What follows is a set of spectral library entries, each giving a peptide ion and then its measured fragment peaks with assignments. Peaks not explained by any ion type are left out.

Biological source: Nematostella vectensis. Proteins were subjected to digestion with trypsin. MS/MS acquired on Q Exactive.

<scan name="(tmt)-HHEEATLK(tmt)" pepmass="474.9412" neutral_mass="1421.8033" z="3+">
<peaks>
  <peak Mz="1056.5826" int="2" label="y(7)"/>
  <peak Mz="934.4531" int="2" label="b(6)"/>
  <peak Mz="919.5260" int="4" label="y(6)"/>
  <peak Mz="916.4432" int="12" label="b(6)-H2O"/>
  <peak Mz="901.5177" int="1" label="y(6)-H2O"/>
  <peak Mz="833.4065" int="20" label="b(5)"/>
  <peak Mz="815.3963" int="3" label="b(5)-H2O"/>
  <peak Mz="805.4122" int="1" label="a(5)"/>
  <peak Mz="790.4836" int="10" label="y(5)"/>
  <peak Mz="772.4730" int="5" label="y(5)-H2O"/>
  <peak Mz="762.3694" int="56" label="b(4)"/>
  <peak Mz="744.3597" int="6" label="b(4)-H2O"/>
  <peak Mz="734.3750" int="12" label="a(4)"/>
  <peak Mz="661.4412" int="21" label="y(4)"/>
  <peak Mz="643.4313" int="4" label="y(4)-H2O"/>
  <peak Mz="633.3274" int="58" label="b(3)"/>
  <peak Mz="615.3169" int="2" label="b(3)-H2O"/>
  <peak Mz="605.3329" int="21" label="a(3)"/>
  <peak Mz="590.4048" int="26" label="y(3)"/>
  <peak Mz="572.3945" int="2" label="y(3)-H2O"/>
  <peak Mz="504.2856" int="71" label="b(2)"/>
  <peak Mz="489.3575" int="36" label="y(2)"/>
  <peak Mz="467.1866" int="1" label="internal HEEA"/>
  <peak Mz="376.2739" int="57" label="y(1)"/>
  <peak Mz="367.2275" int="85" label="b(1)"/>
  <peak Mz="359.2474" int="1" label="y(1)-NH3"/>
  <peak Mz="339.2325" int="14" label="a(1)"/>
  <peak Mz="330.1280" int="2" label="internal EEA"/>
  <peak Mz="312.1173" int="3" label="internal EEA-H2O"/>
  <peak Mz="267.1075" int="7" label="internal HE"/>
  <peak Mz="259.0911" int="5" label="internal EE"/>
  <peak Mz="249.0971" int="4" label="internal HE-H2O"/>
  <peak Mz="241.0808" int="5" label="internal EE-H2O"/>
  <peak Mz="239.1127" int="3" label="internal HE-CO"/>
  <peak Mz="231.0965" int="4" label="internal EE-CO"/>
  <peak Mz="201.0861" int="3" label="internal EA"/>
  <peak Mz="183.0756" int="2" label="internal EA-H2O"/>
  <peak Mz="173.0914" int="3" label="internal AT"/>
  <peak Mz="155.0809" int="2" label="internal AT-H2O"/>
  <peak Mz="145.0965" int="2" label="internal AT-CO"/>
  <peak Mz="110.0711" int="100" label="imm(H)"/>
  <peak Mz="102.0549" int="25" label="imm(E)"/>
</peaks>
</scan>
Estimated probability: 99%

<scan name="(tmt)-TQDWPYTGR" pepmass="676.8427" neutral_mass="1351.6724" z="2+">
<peaks>
  <peak Mz="1121.5454" int="2" label="b(7)"/>
  <peak Mz="1022.4645" int="6" label="y(8)"/>
  <peak Mz="1020.4938" int="7" label="b(6)"/>
  <peak Mz="992.4999" int="3" label="a(6)"/>
  <peak Mz="894.4057" int="4" label="y(7)"/>
  <peak Mz="857.4316" int="3" label="b(5)"/>
  <peak Mz="779.3796" int="94" label="y(6)"/>
  <peak Mz="762.3525" int="6" label="y(6)-NH3"/>
  <peak Mz="760.3787" int="31" label="b(4)"/>
  <peak Mz="742.3691" int="1" label="b(4)-H2O"/>
  <peak Mz="732.3841" int="12" label="a(4)"/>
  <peak Mz="593.3013" int="21" label="y(5)"/>
  <peak Mz="576.2751" int="9" label="y(5)-NH3"/>
  <peak Mz="574.3005" int="100" label="b(3)"/>
  <peak Mz="556.2905" int="2" label="b(3)-H2O"/>
  <peak Mz="496.2496" int="3" label="y(4)"/>
  <peak Mz="479.2223" int="2" label="y(4)-NH3"/>
  <peak Mz="459.2742" int="8" label="b(2)"/>
  <peak Mz="447.2009" int="2" label="internal WPY"/>
  <peak Mz="441.2645" int="2" label="b(2)-H2O"/>
  <peak Mz="431.2794" int="3" label="a(2)"/>
  <peak Mz="362.1691" int="5" label="internal PYT"/>
  <peak Mz="344.1584" int="2" label="internal PYT-H2O"/>
  <peak Mz="333.1862" int="5" label="y(3)"/>
  <peak Mz="331.2160" int="12" label="b(1)"/>
  <peak Mz="316.1601" int="9" label="y(3)-NH3"/>
  <peak Mz="303.2212" int="8" label="a(1)"/>
  <peak Mz="284.1376" int="2" label="internal WP"/>
  <peak Mz="265.1171" int="1" label="internal YT"/>
  <peak Mz="261.1219" int="6" label="internal PY"/>
  <peak Mz="256.1427" int="2" label="internal WP-CO"/>
  <peak Mz="244.0917" int="1" label="internal QD"/>
  <peak Mz="232.1393" int="7" label="y(2)"/>
  <peak Mz="230.1691" int="37" label="tag ion"/>
  <peak Mz="215.1129" int="6" label="y(2)-NH3"/>
  <peak Mz="175.1181" int="25" label="y(1)"/>
  <peak Mz="158.0916" int="12" label="y(1)-NH3"/>
  <peak Mz="157.1077" int="2" label="y(1)-H2O"/>
  <peak Mz="136.0750" int="3" label="imm(Y)"/>
  <peak Mz="112.0867" int="8" label="imm(R-NH3)"/>
</peaks>
</scan>
Estimated probability: 99%

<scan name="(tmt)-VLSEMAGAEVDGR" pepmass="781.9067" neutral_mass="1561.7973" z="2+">
<peaks>
  <peak Mz="1331.6643" int="11" label="b(11)"/>
  <peak Mz="1234.5702" int="24" label="y(12)"/>
  <peak Mz="1216.6383" int="2" label="b(10)"/>
  <peak Mz="1121.4882" int="16" label="y(11)"/>
  <peak Mz="1117.5735" int="11" label="b(9)"/>
  <peak Mz="1034.4552" int="4" label="y(10)"/>
  <peak Mz="988.5317" int="11" label="b(8)"/>
  <peak Mz="917.4938" int="10" label="b(7)"/>
  <peak Mz="905.4127" int="9" label="y(9)"/>
  <peak Mz="860.4669" int="8" label="b(6)"/>
  <peak Mz="789.4365" int="12" label="b(5)"/>
  <peak Mz="774.3705" int="7" label="y(8)"/>
  <peak Mz="658.3960" int="16" label="b(4)"/>
  <peak Mz="646.3135" int="7" label="y(6)"/>
  <peak Mz="640.3832" int="2" label="b(4)-H2O"/>
  <peak Mz="630.4011" int="4" label="a(4)"/>
  <peak Mz="529.3546" int="6" label="b(3)"/>
  <peak Mz="501.3592" int="2" label="a(3)"/>
  <peak Mz="446.2349" int="9" label="y(4)"/>
  <peak Mz="442.3222" int="13" label="b(2)"/>
  <peak Mz="414.3261" int="2" label="a(2)"/>
  <peak Mz="347.1649" int="3" label="y(3)"/>
  <peak Mz="330.1392" int="4" label="y(3)-NH3"/>
  <peak Mz="329.2376" int="35" label="b(1)"/>
  <peak Mz="301.2430" int="21" label="a(1)"/>
  <peak Mz="258.1078" int="3" label="internal GAE"/>
  <peak Mz="232.1399" int="100" label="y(2)"/>
  <peak Mz="230.1697" int="75" label="tag ion"/>
  <peak Mz="215.1134" int="6" label="y(2)-NH3"/>
  <peak Mz="201.1228" int="2" label="internal LS"/>
  <peak Mz="175.1187" int="28" label="y(1)"/>
  <peak Mz="158.0919" int="11" label="y(1)-NH3"/>
  <peak Mz="157.1078" int="2" label="y(1)-H2O"/>
  <peak Mz="112.0870" int="9" label="imm(R-NH3)"/>
  <peak Mz="104.0531" int="4" label="imm(M)"/>
  <peak Mz="102.0551" int="5" label="imm(E)"/>
</peaks>
</scan>
Estimated probability: 99%

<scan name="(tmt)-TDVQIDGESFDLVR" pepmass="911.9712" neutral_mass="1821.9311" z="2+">
<peaks>
  <peak Mz="1492.7161" int="4" label="y(13)"/>
  <peak Mz="1436.6665" int="11" label="b(11)"/>
  <peak Mz="1377.6940" int="14" label="y(12)"/>
  <peak Mz="1278.6289" int="4" label="y(11)"/>
  <peak Mz="1174.5762" int="3" label="b(9)"/>
  <peak Mz="1156.5613" int="3" label="b(9)-H2O"/>
  <peak Mz="1150.5695" int="8" label="y(10)"/>
  <peak Mz="1087.5414" int="11" label="b(8)"/>
  <peak Mz="1059.5460" int="4" label="a(8)"/>
  <peak Mz="1037.4863" int="13" label="y(9)"/>
  <peak Mz="958.5013" int="6" label="b(7)"/>
  <peak Mz="922.4584" int="59" label="y(8)"/>
  <peak Mz="901.4788" int="43" label="b(6)"/>
  <peak Mz="786.4514" int="17" label="b(5)"/>
  <peak Mz="758.4568" int="4" label="a(5)"/>
  <peak Mz="736.3959" int="17" label="y(6)"/>
  <peak Mz="718.3831" int="2" label="y(6)-H2O"/>
  <peak Mz="673.3685" int="41" label="b(4)"/>
  <peak Mz="649.3674" int="3" label="y(5)"/>
  <peak Mz="645.3739" int="8" label="a(4)"/>
  <peak Mz="545.3112" int="26" label="b(3)"/>
  <peak Mz="517.3182" int="5" label="a(3)"/>
  <peak Mz="502.2964" int="5" label="y(4)"/>
  <peak Mz="485.2679" int="5" label="y(4)-NH3"/>
  <peak Mz="446.2429" int="100" label="b(2)"/>
  <peak Mz="428.2324" int="3" label="b(2)-H2O"/>
  <peak Mz="389.1304" int="2" label="internal DGES"/>
  <peak Mz="387.2697" int="82" label="y(3)"/>
  <peak Mz="370.2429" int="5" label="y(3)-NH3"/>
  <peak Mz="350.1333" int="8" label="internal SFD"/>
  <peak Mz="331.2165" int="18" label="b(1)"/>
  <peak Mz="303.2218" int="12" label="a(1)"/>
  <peak Mz="302.0965" int="4" label="internal DGE"/>
  <peak Mz="274.1860" int="9" label="y(2)"/>
  <peak Mz="274.1022" int="4" label="internal GES"/>
  <peak Mz="263.1012" int="3" label="internal FD"/>
  <peak Mz="257.1596" int="14" label="y(2)-NH3"/>
  <peak Mz="256.0916" int="3" label="internal GES-H2O"/>
  <peak Mz="235.1066" int="4" label="internal SF"/>
  <peak Mz="230.1692" int="59" label="tag ion"/>
  <peak Mz="229.1174" int="5" label="internal ID"/>
  <peak Mz="213.1590" int="6" label="internal LV"/>
  <peak Mz="207.1120" int="3" label="internal SF-CO"/>
  <peak Mz="201.1227" int="3" label="internal ID-CO"/>
  <peak Mz="187.0704" int="5" label="internal GE"/>
  <peak Mz="175.1184" int="86" label="y(1)"/>
  <peak Mz="158.0917" int="11" label="y(1)-NH3"/>
  <peak Mz="157.1077" int="3" label="y(1)-H2O"/>
  <peak Mz="120.0805" int="18" label="imm(F)"/>
  <peak Mz="112.0867" int="7" label="imm(R-NH3)"/>
  <peak Mz="102.0548" int="4" label="imm(E)"/>
</peaks>
</scan>
Estimated probability: 99%

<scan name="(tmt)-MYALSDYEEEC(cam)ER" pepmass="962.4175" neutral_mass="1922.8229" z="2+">
<peaks>
  <peak Mz="1563.6248" int="5" label="y(12)"/>
  <peak Mz="1400.5529" int="5" label="y(11)"/>
  <peak Mz="1329.5198" int="4" label="y(10)"/>
  <peak Mz="1216.4305" int="9" label="y(9)"/>
  <peak Mz="1202.5541" int="4" label="b(8)"/>
  <peak Mz="1014.3808" int="33" label="y(7)"/>
  <peak Mz="953.9105" int="6" label="parent-NH3++"/>
  <peak Mz="910.4486" int="17" label="b(6)"/>
  <peak Mz="722.2750" int="8" label="y(5)"/>
  <peak Mz="708.3909" int="10" label="b(4)"/>
  <peak Mz="595.3079" int="25" label="b(3)"/>
  <peak Mz="593.2344" int="13" label="y(4)"/>
  <peak Mz="567.3156" int="5" label="a(3)"/>
  <peak Mz="524.2723" int="21" label="b(2)"/>
  <peak Mz="496.2775" int="6" label="a(2)"/>
  <peak Mz="464.1912" int="13" label="y(3)"/>
  <peak Mz="447.1650" int="6" label="y(3)-NH3"/>
  <peak Mz="361.2095" int="38" label="b(1)"/>
  <peak Mz="333.2151" int="17" label="a(1)"/>
  <peak Mz="230.1694" int="100" label="tag ion"/>
  <peak Mz="175.1183" int="41" label="y(1)"/>
  <peak Mz="158.0920" int="10" label="y(1)-NH3"/>
  <peak Mz="136.0753" int="20" label="imm(Y)"/>
  <peak Mz="133.0428" int="6" label="imm(C(cam))"/>
  <peak Mz="112.0870" int="8" label="imm(R-NH3)"/>
  <peak Mz="102.0550" int="7" label="imm(E)"/>
</peaks>
</scan>
Estimated probability: 99%

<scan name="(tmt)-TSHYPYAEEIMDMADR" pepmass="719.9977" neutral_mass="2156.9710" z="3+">
<peaks>
  <peak Mz="1440.6071" int="9" label="y(12)"/>
  <peak Mz="1343.5540" int="9" label="y(11)"/>
  <peak Mz="1307.6066" int="6" label="b(9)"/>
  <peak Mz="1180.4932" int="24" label="y(10)"/>
  <peak Mz="1178.5596" int="7" label="b(8)"/>
  <peak Mz="1109.4573" int="16" label="y(9)"/>
  <peak Mz="1091.4425" int="3" label="y(9)-H2O"/>
  <peak Mz="1049.5205" int="3" label="b(7)"/>
  <peak Mz="980.4135" int="13" label="y(8)"/>
  <peak Mz="978.4858" int="9" label="b(6)"/>
  <peak Mz="962.3992" int="3" label="y(8)-H2O"/>
  <peak Mz="950.4886" int="9" label="a(6)"/>
  <peak Mz="851.3706" int="17" label="y(7)"/>
  <peak Mz="815.4216" int="8" label="b(5)"/>
  <peak Mz="738.2881" int="19" label="y(6)"/>
  <peak Mz="718.3696" int="63" label="b(4)"/>
  <peak Mz="690.3752" int="26" label="a(4)"/>
  <peak Mz="607.2491" int="11" label="y(5)"/>
  <peak Mz="590.2402" int="4" label="internal PYAEE"/>
  <peak Mz="555.3067" int="100" label="b(3)"/>
  <peak Mz="537.2955" int="8" label="b(3)-H2O"/>
  <peak Mz="527.3121" int="43" label="a(3)"/>
  <peak Mz="493.1909" int="1" label="internal YAEE"/>
  <peak Mz="492.2216" int="29" label="y(4)"/>
  <peak Mz="461.2006" int="6" label="internal PYAE"/>
  <peak Mz="449.1511" int="2" label="internal MDMA"/>
  <peak Mz="418.2490" int="23" label="b(2)"/>
  <peak Mz="400.2366" int="4" label="b(2)-H2O"/>
  <peak Mz="378.1122" int="2" label="internal MDM"/>
  <peak Mz="364.1467" int="2" label="internal YAE"/>
  <peak Mz="344.1555" int="3" label="y(3)-NH3"/>
  <peak Mz="332.1592" int="12" label="internal PYA"/>
  <peak Mz="331.2169" int="5" label="b(1)"/>
  <peak Mz="330.1285" int="3" label="internal AEE"/>
  <peak Mz="290.1442" int="2" label="y(2)"/>
  <peak Mz="273.1178" int="3" label="y(2)-NH3"/>
  <peak Mz="269.1512" int="1" label="b(3)-H2O++"/>
  <peak Mz="261.1226" int="25" label="internal YP"/>
  <peak Mz="259.0911" int="3" label="internal EE"/>
  <peak Mz="247.0737" int="3" label="internal MD"/>
  <peak Mz="235.1066" int="3" label="internal YA"/>
  <peak Mz="233.1276" int="44" label="internal YP-CO"/>
  <peak Mz="231.0962" int="1" label="internal EE-CO"/>
  <peak Mz="230.1695" int="11" label="tag ion"/>
  <peak Mz="225.0974" int="1" label="internal SH"/>
  <peak Mz="207.1120" int="1" label="internal YA-CO"/>
  <peak Mz="201.0863" int="3" label="internal AE"/>
  <peak Mz="175.1183" int="34" label="y(1)"/>
  <peak Mz="173.0911" int="2" label="internal AE-CO"/>
  <peak Mz="158.0917" int="5" label="y(1)-NH3"/>
  <peak Mz="136.0753" int="75" label="imm(Y)"/>
  <peak Mz="112.0868" int="3" label="imm(R-NH3)"/>
  <peak Mz="110.0712" int="14" label="imm(H)"/>
  <peak Mz="104.0526" int="2" label="imm(M)"/>
  <peak Mz="102.0548" int="3" label="imm(E)"/>
</peaks>
</scan>
Estimated probability: 99%